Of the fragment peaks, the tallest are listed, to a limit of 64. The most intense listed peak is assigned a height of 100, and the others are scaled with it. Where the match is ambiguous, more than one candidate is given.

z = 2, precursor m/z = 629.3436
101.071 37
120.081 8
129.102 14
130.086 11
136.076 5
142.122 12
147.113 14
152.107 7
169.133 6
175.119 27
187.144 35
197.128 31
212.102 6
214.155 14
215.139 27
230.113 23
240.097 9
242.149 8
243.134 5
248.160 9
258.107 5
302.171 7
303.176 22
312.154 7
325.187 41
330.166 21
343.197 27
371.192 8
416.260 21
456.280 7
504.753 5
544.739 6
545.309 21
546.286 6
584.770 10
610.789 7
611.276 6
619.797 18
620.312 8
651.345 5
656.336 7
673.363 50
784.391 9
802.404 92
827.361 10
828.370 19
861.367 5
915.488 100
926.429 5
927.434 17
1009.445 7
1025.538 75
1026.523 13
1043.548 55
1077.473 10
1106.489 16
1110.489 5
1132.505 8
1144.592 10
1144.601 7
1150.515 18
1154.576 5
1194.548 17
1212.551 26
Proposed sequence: LTQLEQELQR (prob. 0.70); alternatively LTQLEQEIQR (prob. 0.30)
The sequence fits with Ile and with Leu.
Observed mass: 1256.673 Da
Fragment assignments for the leading candidate: y_1+ 175.119 | y_2+ 303.176 | y_3+ 416.260 | y_4+ 545.309 | y_5+ 673.363 | y_6+ 802.404 | y_7+ 915.488 | y_8+ 1043.548 | y_9+ 1144.592 | b_2+ 215.139 | b_3+ 343.197 | b_4+ 456.280 | y_5-NH3+ 656.336 | y_6-H2O+ 784.391 | y_8-H2O+ 1025.538 | y_8-NH3+ 1026.523 | b_2-H2O+ 197.128 | b_3-H2O+ 325.187 | a_2+ 187.144 | int(TQ-H2O) 212.102 | int(QL-CO) 214.155 | int(TQ) 230.113 | int(EQ-H2O) 240.097 | int(QL) 242.149 | int(LE) 243.134 | int(EQ) 258.107 | int(QLE) 371.192 | imm. Q 101.071

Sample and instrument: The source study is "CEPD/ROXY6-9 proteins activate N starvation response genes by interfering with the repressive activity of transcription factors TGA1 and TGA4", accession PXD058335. This one is from Arabidopsis thaliana. Sample details: strain: Col-0; material: root; treatment: biotin 150 µM, 1 h; extract: streptavidin pull-down of biotinylated proteins. The peptides come from proteins digested with trypsin. Spectrometer: Q Exactive HF. Fragment peaks have been charge-reduced to 1+ wherever their charge could be determined.